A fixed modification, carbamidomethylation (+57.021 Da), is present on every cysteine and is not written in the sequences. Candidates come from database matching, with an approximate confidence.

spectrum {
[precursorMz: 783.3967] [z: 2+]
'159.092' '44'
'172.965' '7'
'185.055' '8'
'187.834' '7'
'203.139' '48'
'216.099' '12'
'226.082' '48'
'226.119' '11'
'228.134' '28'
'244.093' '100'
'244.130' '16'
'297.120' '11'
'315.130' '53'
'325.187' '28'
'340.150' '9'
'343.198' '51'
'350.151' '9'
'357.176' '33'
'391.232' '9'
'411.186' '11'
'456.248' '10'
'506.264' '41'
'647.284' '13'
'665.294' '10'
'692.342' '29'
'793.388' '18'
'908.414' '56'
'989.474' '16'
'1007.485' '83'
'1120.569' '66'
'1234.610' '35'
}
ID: DKVYWTDVINEAI (99%)
Backbone bonds with an ion: 10 of 12 | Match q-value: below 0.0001 | From protein: Low-density lipoprotein receptor (Ldlr, P35951) | Precursor neutral mass: 1564.779 Da
Explained peaks:
y2: 203.139
b2: 244.130
b3: 343.198
b4: 506.264
b5: 692.342
b6: 793.388
b7: 908.414
b8: 1007.485
b9: 1120.569
b10: 1234.610
b2-H2O: 226.119
b3-H2O: 325.187
b8-H2O: 989.474
int. NE-CO: 216.099
int. NE-H2O: 226.082
int. IN: 228.134
int. NE: 244.093
int. NEA-H2O: 297.120
int. NEA: 315.130
int. YW: 350.151
int. INE: 357.176
int. KVY: 391.232
int. VINE: 456.248
immonium W: 159.092

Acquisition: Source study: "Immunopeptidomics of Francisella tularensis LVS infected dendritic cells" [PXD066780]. Data were acquired on peptides that had not been treated with a protease. Acquisition was done on Q Exactive.